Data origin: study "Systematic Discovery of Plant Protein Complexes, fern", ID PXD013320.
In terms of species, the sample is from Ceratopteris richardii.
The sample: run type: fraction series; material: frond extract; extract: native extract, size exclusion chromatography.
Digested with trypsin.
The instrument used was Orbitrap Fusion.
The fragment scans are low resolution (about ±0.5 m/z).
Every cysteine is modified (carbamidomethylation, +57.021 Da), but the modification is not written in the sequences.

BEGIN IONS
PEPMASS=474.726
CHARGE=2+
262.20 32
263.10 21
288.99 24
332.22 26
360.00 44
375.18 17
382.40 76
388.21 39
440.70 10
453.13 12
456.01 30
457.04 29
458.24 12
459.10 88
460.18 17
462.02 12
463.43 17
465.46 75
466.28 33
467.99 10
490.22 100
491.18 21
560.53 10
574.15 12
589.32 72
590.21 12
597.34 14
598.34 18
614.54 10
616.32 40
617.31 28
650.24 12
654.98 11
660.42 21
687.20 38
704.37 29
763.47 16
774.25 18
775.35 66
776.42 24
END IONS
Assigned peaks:
262.20,y2
375.18,y3
490.22,y4
589.32,y5
660.42,y6
775.35,y7
388.21,y7++
288.99,b2
360.00,b3
459.10,b4
574.15,b5
687.20,b6
774.25,b7
465.46,p-H2O++
460.18,b4 isotope
491.18,y4 isotope
590.21,y5 isotope
776.42,y7 isotope
Putative peptide: [+42.0106]-MDAVDLSR
Posterior probability: 99%
Alternative assignments: -
Theoretical neutral mass: 947.4382 Da
Share of listed intensity explained: 60%
Protein match: 6-phosphogluconate dehydrogenase, decarboxylating (KP509_22G077800, A0A8T2S9H1)
Precursor neutral mass: 947.437 Da
Residues whose order the peaks leave open: none